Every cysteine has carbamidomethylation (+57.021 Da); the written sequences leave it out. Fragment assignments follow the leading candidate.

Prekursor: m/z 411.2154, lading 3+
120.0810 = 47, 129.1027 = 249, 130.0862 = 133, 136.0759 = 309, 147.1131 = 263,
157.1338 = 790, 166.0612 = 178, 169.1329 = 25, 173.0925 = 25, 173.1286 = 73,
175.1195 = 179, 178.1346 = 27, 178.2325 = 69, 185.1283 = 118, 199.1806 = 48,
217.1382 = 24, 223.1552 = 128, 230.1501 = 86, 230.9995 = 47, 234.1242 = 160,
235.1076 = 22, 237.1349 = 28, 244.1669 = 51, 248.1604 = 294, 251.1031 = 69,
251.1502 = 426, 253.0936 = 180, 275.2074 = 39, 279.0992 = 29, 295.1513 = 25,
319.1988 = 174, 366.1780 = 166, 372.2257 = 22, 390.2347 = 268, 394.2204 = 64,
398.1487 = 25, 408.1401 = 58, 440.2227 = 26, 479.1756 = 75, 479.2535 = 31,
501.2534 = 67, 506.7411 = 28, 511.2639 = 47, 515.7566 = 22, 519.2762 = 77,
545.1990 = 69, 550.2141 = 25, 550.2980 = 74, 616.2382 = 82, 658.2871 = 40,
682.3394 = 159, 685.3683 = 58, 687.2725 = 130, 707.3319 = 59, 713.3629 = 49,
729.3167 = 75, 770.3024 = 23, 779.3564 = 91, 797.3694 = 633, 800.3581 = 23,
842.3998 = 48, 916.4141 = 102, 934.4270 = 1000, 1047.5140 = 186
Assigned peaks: y1 = 147.1131, y2 = 248.1604, y3 = 319.1988, y4 = 390.2347, y5 = 519.2762, y6 = 682.3394, y7 = 797.3694, y8 = 934.4270, y9 = 1047.5140, b2 = 185.1283, b5 = 550.2980, b6 = 713.3629, b7 = 842.3998, y1-H2O = 129.1027, y1-NH3 = 130.0862, y2-H2O = 230.1501, y4-H2O = 372.2257, y7-H2O = 779.3564, y8-H2O = 916.4141, a2 = 157.1338, a6 = 685.3683, internal AT = 173.0925, internal LH-CO = 223.1552, internal DY-CO = 251.1031, internal LH = 251.1502, internal HD = 253.0936, internal DY = 279.0992, internal LHD = 366.1780, internal DYE = 408.1401, internal DYEA = 479.1756, internal HDYE = 545.1990, Y immonium = 136.0759
Candidate peptides:
1. AILHDYEAATK, confident
Explained intensity: 78%
Cleavages seen: 9 of 10
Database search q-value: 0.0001
Protein's organism: Trichoplusia ni
Precursor neutral mass: 1230.624 Da

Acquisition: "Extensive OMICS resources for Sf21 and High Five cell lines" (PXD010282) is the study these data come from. Species listed for the study: Spodoptera frugiperda and Trichoplusia ni. Experimental condition: strain: High Five; material: cells; extract: tryptic peptides, high pH reversed-phase prefractionated; method: MaxQuant Andromeda peak list, HCD FTMS. The protein sample was treated with trypsin for digestion. Multiply charged fragments may be listed at their singly charged m/z, since the data were charge-deconvoluted.